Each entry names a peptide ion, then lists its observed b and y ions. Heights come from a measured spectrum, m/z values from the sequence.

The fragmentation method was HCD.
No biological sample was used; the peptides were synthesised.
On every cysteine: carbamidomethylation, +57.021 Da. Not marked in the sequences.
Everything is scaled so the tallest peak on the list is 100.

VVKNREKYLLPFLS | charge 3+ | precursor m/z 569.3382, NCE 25
106.050 9 y(1)
199.144 5 b(2)
219.134 12 y(2)
327.239 1 b(3)
366.202 1 y(3)
427.764 1 b(7) 2+
463.255 3 y(4)
565.838 2 b(9) 2+
597.383 1 b(5)
622.380 17 b(10) 2+
670.906 4 b(11) 2+
726.426 1 b(6)
744.440 100 b(12) 2+
754.435 3 y(12) 2+
800.982 24 b(13) 2+
803.969 1 y(13) 2+
1130.668 1 b(9)
1243.752 1 b(10)

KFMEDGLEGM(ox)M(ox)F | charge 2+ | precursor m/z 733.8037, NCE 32
166.086 7 y(1)
276.171 12 b(2)
313.122 100 y(2)
407.211 15 b(3)
411.197 1 b(7) 2+
460.157 16 y(3)
475.718 10 b(8) 2+
504.229 18 b(9) 2+
517.179 13 y(4)
536.254 16 b(4)
577.746 6 b(10) 2+
646.221 3 y(5)
651.281 24 b(5)
708.302 12 b(6)
759.305 1 y(6)
816.327 1 y(7)
821.386 34 b(7)
950.429 32 b(8)
1007.450 60 b(9)
1154.486 32 b(10)
1301.521 1 b(11)

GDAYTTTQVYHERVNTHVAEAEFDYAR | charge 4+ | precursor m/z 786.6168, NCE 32
173.056 34 b(2)
175.119 18 y(1)
244.093 74 b(3)
246.156 4 y(2)
336.161 8 y(5) 2+
407.156 7 b(4)
409.219 60 y(3)
508.204 7 b(5)
524.246 14 y(4)
654.304 9 y(11) 2+
671.315 33 y(5)
681.993 3 y(17) 3+
704.828 4 y(12) 2+
736.347 9 y(18) 3+
769.370 17 y(19) 3+
800.357 25 y(6)
812.056 12 y(20) 3+
845.739 31 y(21) 3+
868.405 7 b(15) 2+
871.394 39 y(7)
874.074 9 b(23) 3+
879.421 45 y(22) 3+
889.434 10 y(15) 2+
913.104 76 y(23) 3+
953.956 9 y(16) 2+
967.458 25 y(24) 3+
1000.437 41 y(8)
1022.485 19 y(17) 2+
1071.474 100 y(9)
1104.017 35 y(18) 2+
1153.551 19 y(19) 2+
1170.543 33 y(10)
1172.551 5 b(21) 2+
1217.580 8 y(20) 2+
1268.104 8 y(21) 2+
1307.601 4 y(11)
1318.628 4 y(22) 2+

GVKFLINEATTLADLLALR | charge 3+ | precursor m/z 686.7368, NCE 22
175.119 7 y(1)
288.203 11 y(2)
359.240 42 y(3)
442.782 9 y(8) 2+
451.261 11 b(8) 2+
472.324 22 y(4)
486.779 15 b(9) 2+
493.306 9 y(9) 2+
537.303 24 b(10) 2+
543.830 10 y(10) 2+
585.408 11 y(5)
587.827 21 b(11) 2+
644.369 17 b(12) 2+
679.888 10 b(13) 2+
700.435 57 y(6)
737.401 24 b(14) 2+
771.472 100 y(7)
772.472 41 b(7)
793.943 15 b(15) 2+
850.485 20 b(16) 2+
884.556 25 y(8)
972.551 9 b(9)
985.604 19 y(9)
1073.599 9 b(10)
1086.652 14 y(10)

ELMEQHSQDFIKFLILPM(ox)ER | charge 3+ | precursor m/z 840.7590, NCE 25
175.119 23 y(1)
243.134 29 b(2)
548.250 98 y(4)
581.836 45 y(9) 2+
623.264 13 b(10) 2+
631.276 10 b(5)
661.334 82 y(5)
679.806 11 b(11) 2+
711.913 24 y(11) 2+
743.853 13 b(12) 2+
774.418 100 y(6)
817.388 71 b(13) 2+
873.930 57 b(14) 2+
876.971 30 y(14) 2+
887.502 53 y(7)
930.472 37 b(15) 2+
945.501 39 y(15) 2+
987.014 21 b(16) 2+
1009.530 29 y(16) 2+
1034.570 69 y(8)
1074.051 23 y(17) 2+
1098.452 19 b(9)
1139.572 26 y(18) 2+
1162.665 14 y(9)
1245.521 22 b(10)
1358.604 63 b(11)

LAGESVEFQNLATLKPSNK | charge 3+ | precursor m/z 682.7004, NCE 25
147.113 11 y(1)
185.128 64 b(2)
242.150 19 b(3)
287.171 4 y(5) 2+
371.193 20 b(4)
394.237 4 y(7) 2+
445.241 24 y(4)
458.225 4 b(5)
543.319 5 y(10) 2+
557.293 6 b(6)
573.336 10 y(5)
680.883 18 y(12) 2+
745.404 64 y(13) 2+
787.467 6 y(7)
794.938 32 y(14) 2+
838.454 57 y(15) 2+
858.504 12 y(8)
902.976 15 y(16) 2+
931.486 100 y(17) 2+
967.005 43 y(18) 2+

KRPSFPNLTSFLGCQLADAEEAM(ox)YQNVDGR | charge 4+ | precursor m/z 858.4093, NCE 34
175.119 16 y(1)
232.140 100 y(2)
285.203 9 b(2)
347.167 58 y(3)
414.230 7 b(7) 2+
426.204 2 y(7) 2+
446.236 22 y(4)
470.772 10 b(8) 2+
499.722 6 y(8) 2+
521.296 9 b(9) 2+
560.279 76 y(5)
564.812 7 b(10) 2+
616.357 15 b(5)
638.346 21 b(11) 2+
678.347 2 b(18) 3+
688.337 54 y(6)
694.888 24 b(12) 2+
723.399 11 b(13) 2+
803.414 10 b(14) 2+
827.452 9 b(7)
851.401 76 y(7)
867.443 20 b(15) 2+
923.985 14 b(16) 2+
940.536 8 b(8)
959.504 11 b(17) 2+
998.436 17 y(8)
1017.017 19 b(18) 2+
1041.584 4 b(9)
1052.536 14 b(19) 2+
1069.473 13 y(9)
1117.057 14 b(20) 2+
1128.616 4 b(10)
1181.578 13 b(21) 2+
1198.516 11 y(10)
1217.097 8 b(22) 2+
1275.684 6 b(11)
1290.615 4 b(23) 2+
1327.558 5 y(11)
1388.769 6 b(12)
1398.595 3 y(12)
1445.790 4 b(13)
1513.622 3 y(13)